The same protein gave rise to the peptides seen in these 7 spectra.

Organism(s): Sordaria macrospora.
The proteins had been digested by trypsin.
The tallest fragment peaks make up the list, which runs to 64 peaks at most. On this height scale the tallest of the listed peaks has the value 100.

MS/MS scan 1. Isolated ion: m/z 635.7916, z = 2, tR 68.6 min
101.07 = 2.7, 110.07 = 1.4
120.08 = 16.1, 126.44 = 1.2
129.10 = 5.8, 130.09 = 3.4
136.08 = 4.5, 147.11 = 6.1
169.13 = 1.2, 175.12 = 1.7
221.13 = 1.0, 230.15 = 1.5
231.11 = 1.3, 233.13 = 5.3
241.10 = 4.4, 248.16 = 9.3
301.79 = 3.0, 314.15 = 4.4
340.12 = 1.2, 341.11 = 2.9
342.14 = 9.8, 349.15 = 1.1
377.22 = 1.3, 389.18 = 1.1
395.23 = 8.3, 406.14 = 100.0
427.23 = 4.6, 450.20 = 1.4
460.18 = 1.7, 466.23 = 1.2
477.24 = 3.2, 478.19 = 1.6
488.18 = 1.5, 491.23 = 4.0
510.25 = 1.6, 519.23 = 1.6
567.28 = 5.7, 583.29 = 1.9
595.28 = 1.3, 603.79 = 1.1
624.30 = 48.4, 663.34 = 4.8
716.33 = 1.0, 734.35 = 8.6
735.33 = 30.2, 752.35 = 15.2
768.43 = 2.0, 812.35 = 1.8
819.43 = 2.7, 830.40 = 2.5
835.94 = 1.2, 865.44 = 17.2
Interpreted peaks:
- b3+, 406.14
- y6+, 624.30
- y7-NH3+, 735.33
- y8+, 865.44
- imm F, 120.08
- y7+, 752.35
- b3-CH4SO+, 342.14
- y2+, 248.16
- y7-H2O+, 734.35
- y3+, 395.23
- y1+, 147.11
- y1-H2O+, 129.10
- y5+, 567.28
- b2-H2O+, 241.10
- a4+, 491.23
- y1-NH3+, 130.09
- imm Q, 101.07
- b5-CH4SO+, 583.29
- b8-CH4SO+, 812.35
- b4+, 519.23
- y4+, 510.25
- y2-H2O+, 230.15
- y3-H2O+, 377.22
- a2+, 231.11
- prec-CH4SO++, 603.79
- int M[Oxidation]IQ, 389.18
Peptide candidates:
#1 [Gln->pyro-Glu]-QFM[Oxidation]IQGGDFTK (prob. 99%)

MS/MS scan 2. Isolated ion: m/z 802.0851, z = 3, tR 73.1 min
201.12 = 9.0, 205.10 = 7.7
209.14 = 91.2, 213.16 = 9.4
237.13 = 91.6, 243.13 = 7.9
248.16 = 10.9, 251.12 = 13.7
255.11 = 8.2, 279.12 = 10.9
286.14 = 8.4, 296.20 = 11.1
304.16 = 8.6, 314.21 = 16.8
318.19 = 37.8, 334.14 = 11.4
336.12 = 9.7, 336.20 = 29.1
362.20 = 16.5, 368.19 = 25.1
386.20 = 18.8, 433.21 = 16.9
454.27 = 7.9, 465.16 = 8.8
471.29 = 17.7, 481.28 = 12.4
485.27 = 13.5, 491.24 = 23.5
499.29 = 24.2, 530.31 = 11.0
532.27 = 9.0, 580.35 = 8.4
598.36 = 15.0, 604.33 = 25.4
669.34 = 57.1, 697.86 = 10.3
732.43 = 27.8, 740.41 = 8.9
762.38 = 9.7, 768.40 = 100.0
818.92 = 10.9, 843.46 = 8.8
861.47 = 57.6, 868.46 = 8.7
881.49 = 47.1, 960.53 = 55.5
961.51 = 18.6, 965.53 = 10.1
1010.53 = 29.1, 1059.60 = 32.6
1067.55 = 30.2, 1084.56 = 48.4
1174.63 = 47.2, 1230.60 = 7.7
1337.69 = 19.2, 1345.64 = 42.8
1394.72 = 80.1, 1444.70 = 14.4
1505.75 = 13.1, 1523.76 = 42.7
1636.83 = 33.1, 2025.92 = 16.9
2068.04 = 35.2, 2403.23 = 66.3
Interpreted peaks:
- b7+, 768.40
- b2+, 237.13
- a2+, 209.14
- y12+, 1394.72
- y7+, 861.47
- b6+, 669.34
- y8+, 960.53
- y19++, 1084.56
- y10+, 1174.63
- b8+, 881.49
- b12+, 1345.64
- y13+, 1523.76
- b3-H2O+, 318.19
- y14+, 1636.83
- y9+, 1059.60
- b10+, 1067.55
- b9+, 1010.53
- b3+, 336.20
- y6+, 732.43
- y5+, 604.33
- y4+, 491.24
- y11+, 1337.69
- int VFGE, 433.21
- y3+, 362.20
- b13+, 1444.70
- int KIEN, 485.27
- y13-H2O+, 1505.75
- int FGE, 334.14
- y9++, 530.31
- y14++, 818.92
- y2+, 248.16
- y12++, 697.86
- int GYD, 336.12
- y13++, 762.38
- int VL, 213.16
- a7+, 740.41
- int EGYD, 465.16
- y7-H2O+, 843.46
- y15++, 868.46
- int VFG, 304.16
- int GEV, 286.14
- int LE, 243.13
- b11+, 1230.60
- int FG, 205.10
Peptide candidates:
#1 HVVFGEVLEGYDVVEKIENTK (prob. 99%)

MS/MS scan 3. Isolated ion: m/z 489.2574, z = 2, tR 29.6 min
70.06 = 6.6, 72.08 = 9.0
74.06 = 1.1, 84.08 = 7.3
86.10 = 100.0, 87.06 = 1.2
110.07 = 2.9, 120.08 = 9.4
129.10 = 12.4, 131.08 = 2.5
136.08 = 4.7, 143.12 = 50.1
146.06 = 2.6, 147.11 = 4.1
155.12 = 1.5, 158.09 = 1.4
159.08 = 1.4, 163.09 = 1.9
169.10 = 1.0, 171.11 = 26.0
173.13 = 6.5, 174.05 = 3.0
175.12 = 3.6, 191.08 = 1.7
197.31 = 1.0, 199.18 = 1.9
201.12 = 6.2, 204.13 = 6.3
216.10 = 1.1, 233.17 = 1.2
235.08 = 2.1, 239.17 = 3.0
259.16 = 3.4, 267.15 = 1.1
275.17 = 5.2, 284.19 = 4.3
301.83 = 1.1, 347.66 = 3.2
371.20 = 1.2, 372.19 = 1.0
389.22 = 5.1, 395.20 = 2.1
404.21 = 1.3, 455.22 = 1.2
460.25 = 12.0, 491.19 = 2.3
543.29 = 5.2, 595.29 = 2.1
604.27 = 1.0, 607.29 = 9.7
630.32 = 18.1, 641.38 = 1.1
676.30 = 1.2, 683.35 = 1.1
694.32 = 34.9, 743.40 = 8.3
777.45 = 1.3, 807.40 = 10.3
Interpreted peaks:
- imm L/I, 86.10
- a2+, 143.12
- y7+, 694.32
- b2+, 171.11
- y7-CH4SO+, 630.32
- y1-H2O+, 129.10
- y5+, 460.25
- y8+, 807.40
- y6+, 607.29
- y8-CH4SO+, 743.40
- imm K-NH3, 84.08
- int LS-CO, 173.13
- y2+, 204.13
- int LS, 201.12
- y6-CH4SO+, 543.29
- y3+, 275.17
- y4+, 389.22
- b3+, 284.19
- y1+, 147.11
- y7++, 347.66
- int SM[Oxidation], 235.08
- y8-H2O++, 395.20
- y8++, 404.21
- imm N, 87.06
- y7-H2O+, 676.30
- y4-H2O+, 371.20
Peptide candidates:
#1 GLLSM[Oxidation]ANAGK (prob. 99%)

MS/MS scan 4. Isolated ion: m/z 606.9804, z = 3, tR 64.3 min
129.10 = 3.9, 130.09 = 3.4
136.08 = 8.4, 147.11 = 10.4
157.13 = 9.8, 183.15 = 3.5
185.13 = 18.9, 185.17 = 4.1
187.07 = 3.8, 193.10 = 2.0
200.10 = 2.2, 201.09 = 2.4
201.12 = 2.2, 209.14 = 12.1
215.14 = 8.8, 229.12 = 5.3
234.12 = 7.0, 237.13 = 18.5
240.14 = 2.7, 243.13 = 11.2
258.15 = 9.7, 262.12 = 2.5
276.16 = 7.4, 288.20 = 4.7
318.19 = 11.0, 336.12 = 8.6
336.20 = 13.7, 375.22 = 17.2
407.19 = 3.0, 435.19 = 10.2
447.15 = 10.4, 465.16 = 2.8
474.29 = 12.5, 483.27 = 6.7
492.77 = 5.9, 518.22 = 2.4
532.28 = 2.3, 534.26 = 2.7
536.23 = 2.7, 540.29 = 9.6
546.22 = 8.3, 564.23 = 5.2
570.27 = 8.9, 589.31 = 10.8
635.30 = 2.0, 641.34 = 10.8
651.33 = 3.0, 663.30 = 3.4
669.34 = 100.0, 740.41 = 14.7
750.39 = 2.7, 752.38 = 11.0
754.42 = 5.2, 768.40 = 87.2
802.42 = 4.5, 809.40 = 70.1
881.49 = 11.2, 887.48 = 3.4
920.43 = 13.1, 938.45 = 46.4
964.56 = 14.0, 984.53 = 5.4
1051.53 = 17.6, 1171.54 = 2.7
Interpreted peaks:
- b6+, 669.34
- b7+, 768.40
- y7+, 809.40
- y8+, 938.45
- b2+, 237.13
- y9+, 1051.53
- y3+, 375.22
- a7+, 740.41
- b3+, 336.20
- y8-H2O+, 920.43
- y4+, 474.29
- a2+, 209.14
- int LE, 243.13
- b8+, 881.49
- b3-H2O+, 318.19
- y6+, 752.38
- y5+, 589.31
- a6+, 641.34
- y1+, 147.11
- int GYDV, 435.19
- y2-H2O+, 258.15
- b5+, 540.29
- int LE-CO, 215.14
- int GYD, 336.12
- imm Y, 136.08
- y2+, 276.16
- b4+, 483.27
- int EV, 229.12
- y1-H2O+, 129.10
- int GE, 187.07
- y1-NH3+, 130.09
- b6-H2O+, 651.33
- int EGYD, 465.16
- b7-H2O+, 750.39
- int EV-CO, 201.12
Peptide candidates:
#1 HVVFGEVLEGYDVVEK (prob. 99%)

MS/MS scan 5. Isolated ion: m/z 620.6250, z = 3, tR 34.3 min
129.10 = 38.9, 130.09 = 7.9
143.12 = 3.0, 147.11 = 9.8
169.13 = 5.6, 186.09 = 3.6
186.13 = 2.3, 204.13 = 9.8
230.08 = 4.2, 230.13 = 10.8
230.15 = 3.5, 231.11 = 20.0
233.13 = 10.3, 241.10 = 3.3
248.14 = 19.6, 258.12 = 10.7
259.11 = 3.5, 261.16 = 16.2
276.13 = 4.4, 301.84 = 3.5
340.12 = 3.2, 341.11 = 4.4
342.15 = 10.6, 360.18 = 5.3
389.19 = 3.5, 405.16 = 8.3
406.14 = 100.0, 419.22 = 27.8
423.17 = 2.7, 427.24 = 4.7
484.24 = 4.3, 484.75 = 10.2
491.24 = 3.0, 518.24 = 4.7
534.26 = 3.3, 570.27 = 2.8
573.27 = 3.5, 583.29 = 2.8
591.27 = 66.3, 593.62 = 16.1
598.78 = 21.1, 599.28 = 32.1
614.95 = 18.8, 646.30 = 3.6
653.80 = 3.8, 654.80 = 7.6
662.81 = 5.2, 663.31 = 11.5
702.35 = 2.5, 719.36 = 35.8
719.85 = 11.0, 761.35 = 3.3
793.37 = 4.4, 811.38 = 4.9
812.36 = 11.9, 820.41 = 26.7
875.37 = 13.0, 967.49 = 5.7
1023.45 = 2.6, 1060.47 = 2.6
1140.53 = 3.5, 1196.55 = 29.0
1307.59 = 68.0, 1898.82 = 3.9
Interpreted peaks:
- b3-NH3+, 406.14
- y14-NH3+, 1307.59
- y7+, 591.27
- y1-H2O+, 129.10
- y8+, 719.36
- y13+, 1196.55
- y5+, 419.22
- y9+, 820.41
- y13++, 598.78
- a2+, 248.14
- prec-NH3+++, 614.95
- y3+, 261.16
- b8-H2O+, 875.37
- b2-H2O+, 258.12
- y1+, 147.11
- y2+, 204.13
- b3-H2O+, 405.16
- y1-NH3+, 130.09
- b12-H2O++, 654.80
- y10+, 967.49
- y8++, 360.18
- y14++, 662.81
- b4-H2O+, 518.24
- b2+, 276.13
- y10++, 484.24
- int GGD, 230.08
- y14-H2O++, 653.80
- b5-H2O+, 646.30
- int TK, 230.15
- y7-H2O+, 573.27
- int M[Oxidation]IQ, 389.19
- b2-NH3+, 259.11
- y6+, 534.26
- y12++, 570.27
- b3+, 423.17
- y2-H2O+, 186.13
Peptide candidates:
#1 QFM[Oxidation]IQGGDFTKGDGTGGK (prob. 99%)

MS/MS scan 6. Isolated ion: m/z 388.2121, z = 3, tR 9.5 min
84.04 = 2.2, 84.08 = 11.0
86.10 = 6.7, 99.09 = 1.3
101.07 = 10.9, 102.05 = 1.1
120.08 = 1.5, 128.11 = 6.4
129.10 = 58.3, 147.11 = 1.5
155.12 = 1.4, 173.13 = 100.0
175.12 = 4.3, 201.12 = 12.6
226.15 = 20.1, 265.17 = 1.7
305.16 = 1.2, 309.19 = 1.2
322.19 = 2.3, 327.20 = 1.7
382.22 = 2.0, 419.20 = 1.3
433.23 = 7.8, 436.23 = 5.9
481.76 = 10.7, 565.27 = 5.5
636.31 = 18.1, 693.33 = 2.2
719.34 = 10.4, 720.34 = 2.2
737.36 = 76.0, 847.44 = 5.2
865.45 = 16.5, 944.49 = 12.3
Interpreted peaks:
- a2+, 173.13
- y6+, 737.36
- int PK, 226.15
- y5+, 636.31
- y7+, 865.45
- b2+, 201.12
- y8-H2O+, 944.49
- imm K-NH3, 84.08
- y8++, 481.76
- y6-H2O+, 719.34
- y7++, 433.23
- y3+, 436.23
- y4+, 565.27
- y7-H2O+, 847.44
- y1+, 175.12
- y2+, 322.19
- y6-NH3+, 720.34
- imm E-H2O, 84.04
- int PKT, 327.20
- imm F, 120.08
- y3-NH3+, 419.20
- y2-NH3+, 305.16
- int PKT-H2O, 309.19
- imm E, 102.05
Peptide candidates:
#1 TVPKTAENFR (prob. 99%)

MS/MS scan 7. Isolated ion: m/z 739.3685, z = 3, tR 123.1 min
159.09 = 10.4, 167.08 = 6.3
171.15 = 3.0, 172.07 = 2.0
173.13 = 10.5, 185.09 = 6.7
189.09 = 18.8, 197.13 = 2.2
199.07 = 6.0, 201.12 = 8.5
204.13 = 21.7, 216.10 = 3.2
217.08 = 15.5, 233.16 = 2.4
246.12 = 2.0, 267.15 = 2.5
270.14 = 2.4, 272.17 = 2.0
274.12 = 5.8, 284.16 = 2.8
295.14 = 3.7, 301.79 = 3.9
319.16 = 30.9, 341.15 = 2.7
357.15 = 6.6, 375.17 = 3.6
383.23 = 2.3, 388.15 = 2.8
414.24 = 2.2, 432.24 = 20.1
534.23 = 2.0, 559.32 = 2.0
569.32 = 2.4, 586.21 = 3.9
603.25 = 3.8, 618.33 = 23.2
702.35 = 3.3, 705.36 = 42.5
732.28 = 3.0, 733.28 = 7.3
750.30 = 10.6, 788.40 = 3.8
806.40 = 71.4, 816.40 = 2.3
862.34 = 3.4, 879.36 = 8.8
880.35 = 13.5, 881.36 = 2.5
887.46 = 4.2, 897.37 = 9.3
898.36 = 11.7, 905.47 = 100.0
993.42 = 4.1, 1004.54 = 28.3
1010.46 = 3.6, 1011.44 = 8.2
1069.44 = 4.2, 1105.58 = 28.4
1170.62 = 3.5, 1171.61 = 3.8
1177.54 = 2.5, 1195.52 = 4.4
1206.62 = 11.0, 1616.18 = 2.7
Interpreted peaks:
- y8+, 905.47
- y7+, 806.40
- y6+, 705.36
- y3+, 319.16
- y10+, 1105.58
- y9+, 1004.54
- y5+, 618.33
- y2+, 204.13
- y4+, 432.24
- a2+, 189.09
- b2+, 217.08
- b8-NH3+, 880.35
- y11+, 1206.62
- b7+, 750.30
- int TV-CO, 173.13
- b8+, 897.37
- b8-H2O+, 879.36
- int TV, 201.12
- b7-NH3+, 733.28
- int TSW-H2O, 357.15
- b2-H2O+, 199.07
- int SW, 274.12
- b11-NH3+, 1195.52
- y8-H2O+, 887.46
- b9-NH3+, 993.42
- b6-NH3+, 586.21
- y7-H2O+, 788.40
- int FF, 295.14
- b9+, 1010.46
- int TSW, 375.17
- int TN, 216.10
- b7-H2O+, 732.28
- b4+, 388.15
- int FF-CO, 267.15
- y4-H2O+, 414.24
- int SW-CO, 246.12
- int NG, 172.07
Peptide candidates:
#1 DTNGSQFFITTVVTSWLDGK (prob. 99%)

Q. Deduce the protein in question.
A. Peptidyl-prolyl cis-trans isomerase (SMACR_07541, A0A8S8ZZB6).

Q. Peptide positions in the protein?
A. TVPKTAENFR (59-68), QFMIQGGDFTK (90-100), QFMIQGGDFTKGDGTGGK (90-107), GLLSMANAGK (127-136), DTNGSQFFITTVVTSWLDGK (137-156), HVVFGEVLEGYDVVEK (157-172), HVVFGEVLEGYDVVEKIENTK (157-177).

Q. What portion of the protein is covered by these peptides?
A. Of the 207 residues in the protein, the peptides cover 79, or 38%.